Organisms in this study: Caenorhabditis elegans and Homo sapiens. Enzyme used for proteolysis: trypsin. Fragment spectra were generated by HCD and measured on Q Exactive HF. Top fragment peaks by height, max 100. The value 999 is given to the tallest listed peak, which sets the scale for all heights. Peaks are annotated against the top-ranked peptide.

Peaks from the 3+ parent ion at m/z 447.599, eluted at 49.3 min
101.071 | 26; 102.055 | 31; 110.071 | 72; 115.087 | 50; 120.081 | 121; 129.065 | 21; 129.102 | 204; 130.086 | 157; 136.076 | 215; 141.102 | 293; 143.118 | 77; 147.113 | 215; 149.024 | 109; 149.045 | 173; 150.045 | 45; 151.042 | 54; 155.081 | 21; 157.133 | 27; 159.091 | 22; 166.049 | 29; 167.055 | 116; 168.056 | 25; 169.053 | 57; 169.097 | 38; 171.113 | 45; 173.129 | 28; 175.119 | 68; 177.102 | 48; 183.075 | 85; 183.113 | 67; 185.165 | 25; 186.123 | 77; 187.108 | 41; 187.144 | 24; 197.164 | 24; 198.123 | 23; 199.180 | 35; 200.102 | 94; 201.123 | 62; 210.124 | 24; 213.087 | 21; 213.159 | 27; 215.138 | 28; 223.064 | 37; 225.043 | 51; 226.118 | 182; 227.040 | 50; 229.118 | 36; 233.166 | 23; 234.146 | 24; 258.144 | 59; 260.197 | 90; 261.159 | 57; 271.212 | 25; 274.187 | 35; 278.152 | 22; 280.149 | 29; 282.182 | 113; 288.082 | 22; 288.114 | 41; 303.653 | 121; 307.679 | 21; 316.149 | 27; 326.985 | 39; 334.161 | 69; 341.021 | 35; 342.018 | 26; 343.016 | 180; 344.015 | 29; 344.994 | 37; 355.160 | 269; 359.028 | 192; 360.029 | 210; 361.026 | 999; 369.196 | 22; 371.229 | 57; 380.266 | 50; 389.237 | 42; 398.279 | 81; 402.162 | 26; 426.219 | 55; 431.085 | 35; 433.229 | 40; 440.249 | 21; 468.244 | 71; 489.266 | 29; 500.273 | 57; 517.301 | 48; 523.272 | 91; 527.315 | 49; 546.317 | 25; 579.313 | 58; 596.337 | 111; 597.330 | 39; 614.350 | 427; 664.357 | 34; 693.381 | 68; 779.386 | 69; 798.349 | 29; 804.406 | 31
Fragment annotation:
ion	m/z
y1 +K	147.11
y2 +I	260.20
y3 +E	389.24
y4 +Q	517.30
b3 +K(cam)LV	398.28
b4 +E	527.32
b5 +S	614.35
b5 2+	307.68
y1-H2O	129.10
y1-NH3	130.09
y3-H2O	371.23
y4-NH3	500.27
b2-NH3	282.18
b2-H2O 2+	141.10
b3-H2O	380.27
b5-H2O	596.34
b5-NH3	597.33
a2	271.21
internal-VES	316.15
internal-PQE	355.16
internal-LPQE	468.24
Q immonium	101.07
E immonium	102.06
Leading candidate: K(cam)LVESLPQEIK, probability 65%; (cam)-KLVESLPQEIK, probability 25%
These differ only in where the modification sits.
Source protein: Large ribosomal subunit protein bL12m (MRPL12, P52815) | Organism: Homo sapiens | Neutral mass: 1339.775 Da